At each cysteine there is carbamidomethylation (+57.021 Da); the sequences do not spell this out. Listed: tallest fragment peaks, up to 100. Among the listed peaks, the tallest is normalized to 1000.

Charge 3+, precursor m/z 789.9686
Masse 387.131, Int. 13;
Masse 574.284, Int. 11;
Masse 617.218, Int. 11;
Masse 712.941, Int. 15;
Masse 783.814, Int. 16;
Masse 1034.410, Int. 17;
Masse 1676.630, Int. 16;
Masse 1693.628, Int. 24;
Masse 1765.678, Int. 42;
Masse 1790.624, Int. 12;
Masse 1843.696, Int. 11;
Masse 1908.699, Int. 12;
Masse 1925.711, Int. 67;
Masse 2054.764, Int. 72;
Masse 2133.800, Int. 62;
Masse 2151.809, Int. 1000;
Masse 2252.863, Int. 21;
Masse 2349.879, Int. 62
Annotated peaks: 574.28 [y(5)], 1034.41 [y(9)], 1765.68 [y(15)], 1925.71 [y(16) +C], 2054.76 [y(17) +E], 2151.81 [y(18) +P], 2252.86 [y(19) +T], 1676.63 [y(14)-H2O], 1908.70 [y(16)-NH3], 2133.80 [y(18)-H2O], 387.13 [PEC internal]
What it could be:
1. DTPECAESCFHDGQCPDSQK [0.90]
Molecular formula: C93H138N28O39S3
Monoisotopic mass: 2366.8838 Da
Explained intensity: 90%
Bond coverage: 7 of 19
From protein: Fibroin heavy chain-like isoform X1 (LOC113065083, A0A6P6M7Z9)
Position in protein: 192-211
Measured neutral mass: 2366.884 Da

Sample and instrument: The digesting enzyme was trypsin. The measurements were made on timsTOF Pro.